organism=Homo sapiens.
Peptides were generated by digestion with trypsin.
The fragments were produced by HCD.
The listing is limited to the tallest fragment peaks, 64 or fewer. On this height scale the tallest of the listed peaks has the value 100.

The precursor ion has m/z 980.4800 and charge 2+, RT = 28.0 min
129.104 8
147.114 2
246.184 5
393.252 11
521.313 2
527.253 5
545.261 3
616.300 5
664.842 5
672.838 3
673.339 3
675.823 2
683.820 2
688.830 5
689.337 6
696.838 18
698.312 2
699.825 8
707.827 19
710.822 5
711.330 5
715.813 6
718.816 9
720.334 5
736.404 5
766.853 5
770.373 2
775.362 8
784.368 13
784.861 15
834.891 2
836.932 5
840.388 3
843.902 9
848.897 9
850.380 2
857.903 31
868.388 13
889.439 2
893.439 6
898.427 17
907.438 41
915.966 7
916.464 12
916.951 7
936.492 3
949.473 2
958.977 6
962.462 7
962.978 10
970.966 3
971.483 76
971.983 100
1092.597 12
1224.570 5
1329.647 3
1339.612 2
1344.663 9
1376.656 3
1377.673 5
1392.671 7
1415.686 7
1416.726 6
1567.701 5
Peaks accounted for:
y1 +K	147.114
y2 +V	246.184
y3 +F	393.252
y4 +Q	521.313
y6 +NT	736.404
y8 +AE	936.492
y9 +R	1092.597
y11 +HD	1344.663
y11++	672.838
y14++ +KEA	836.932
y16++ +GT	915.966
b5	545.261
b6 +A	616.300
b8 +HD	868.388
b11 +RAE	1224.570
b13++ +NT	720.334
b14++ +Q	784.368
b15++ +F	857.903
b16++ +V	907.438
y1-H2O	129.104
b5-H2O	527.253
b8-H2O	850.380
b13-H2O++	711.330
b14-H2O++	775.362
b15-H2O++	848.897
b16-H2O++	898.427
a8	840.388
precursor-H2O++	971.483
precursor-NH3++	971.983
y11++ 13C	673.339
y16++ 13C	916.464
Rank 1: EGTKEAHDRAENTQFVK (prob. 90%)
Modifications: none | Chemical formula: C82H130N26O30 | Monoisotopic mass: 1958.9446 Da | Error: +0.4 ppm | Backbone bonds with an ion: 11 of 16 | From protein: Heme oxygenase 2 (HMOX2, P30519) | Location: 39-55 | Measured neutral mass: 1958.945 Da | Order taken from the database: G2-T3, K4-E5, H7-D8, A10-E11, N12-T13